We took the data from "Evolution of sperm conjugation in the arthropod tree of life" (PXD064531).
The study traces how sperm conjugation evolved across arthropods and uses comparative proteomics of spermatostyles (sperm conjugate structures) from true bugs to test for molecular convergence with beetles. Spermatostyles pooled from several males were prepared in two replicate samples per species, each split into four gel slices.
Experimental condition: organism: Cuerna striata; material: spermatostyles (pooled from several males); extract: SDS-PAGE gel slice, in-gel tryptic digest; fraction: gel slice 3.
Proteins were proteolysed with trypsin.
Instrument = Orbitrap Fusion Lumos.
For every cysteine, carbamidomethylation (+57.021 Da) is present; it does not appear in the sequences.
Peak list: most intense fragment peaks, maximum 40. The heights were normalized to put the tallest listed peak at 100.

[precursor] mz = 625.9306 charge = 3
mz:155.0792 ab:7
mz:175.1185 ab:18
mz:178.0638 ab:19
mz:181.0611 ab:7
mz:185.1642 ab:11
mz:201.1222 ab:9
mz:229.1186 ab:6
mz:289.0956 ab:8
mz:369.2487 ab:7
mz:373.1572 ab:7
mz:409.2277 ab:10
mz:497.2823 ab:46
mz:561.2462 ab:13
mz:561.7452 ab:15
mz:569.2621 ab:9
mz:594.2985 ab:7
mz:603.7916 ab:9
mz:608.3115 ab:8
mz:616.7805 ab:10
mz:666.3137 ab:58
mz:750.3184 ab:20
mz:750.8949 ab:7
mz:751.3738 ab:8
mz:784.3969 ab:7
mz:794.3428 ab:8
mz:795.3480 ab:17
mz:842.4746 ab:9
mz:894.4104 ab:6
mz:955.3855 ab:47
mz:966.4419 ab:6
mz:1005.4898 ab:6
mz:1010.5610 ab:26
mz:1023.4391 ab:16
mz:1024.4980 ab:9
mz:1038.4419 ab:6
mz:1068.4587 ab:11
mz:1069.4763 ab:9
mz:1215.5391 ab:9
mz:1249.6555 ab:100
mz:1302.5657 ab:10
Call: CQPGMSFLCEPCPHR - very strong
Modified residues: only the fixed ones | Formula: C77H118N24O23S4 | Theoretical neutral mass: 1874.7685 Da | Precursor error: +0.8 ppm | Matched intensity: 33% | Observed mass: 1874.770 Da | Stretches of unproven order: C1-Q2, P3-M5, P13-H14
Peaks accounted for:
mz:155.0792 ab:7 unknown
mz:175.1185 ab:18 y1
mz:178.0638 ab:19 unknown
mz:181.0611 ab:7 unknown
mz:185.1642 ab:11 unknown
mz:201.1222 ab:9 unknown
mz:229.1186 ab:6 unknown
mz:289.0956 ab:8 b2
mz:369.2487 ab:7 unknown
mz:373.1572 ab:7 unknown
mz:409.2277 ab:10 y3
mz:497.2823 ab:46 unknown
mz:561.2462 ab:13 unknown
mz:561.7452 ab:15 unknown
mz:569.2621 ab:9 y4
mz:594.2985 ab:7 unknown
mz:603.7916 ab:9 unknown
mz:608.3115 ab:8 unknown
mz:616.7805 ab:10 unknown
mz:666.3137 ab:58 y5
mz:750.3184 ab:20 unknown
mz:750.8949 ab:7 unknown
mz:751.3738 ab:8 unknown
mz:784.3969 ab:7 unknown
mz:794.3428 ab:8 y13++
mz:795.3480 ab:17 y6
mz:842.4746 ab:9 unknown
mz:894.4104 ab:6 unknown
mz:955.3855 ab:47 y7
mz:966.4419 ab:6 unknown
mz:1005.4898 ab:6 unknown
mz:1010.5610 ab:26 unknown
mz:1023.4391 ab:16 unknown
mz:1024.4980 ab:9 unknown
mz:1038.4419 ab:6 unknown
mz:1068.4587 ab:11 y8
mz:1069.4763 ab:9 unknown
mz:1215.5391 ab:9 y9
mz:1249.6555 ab:100 unknown
mz:1302.5657 ab:10 y10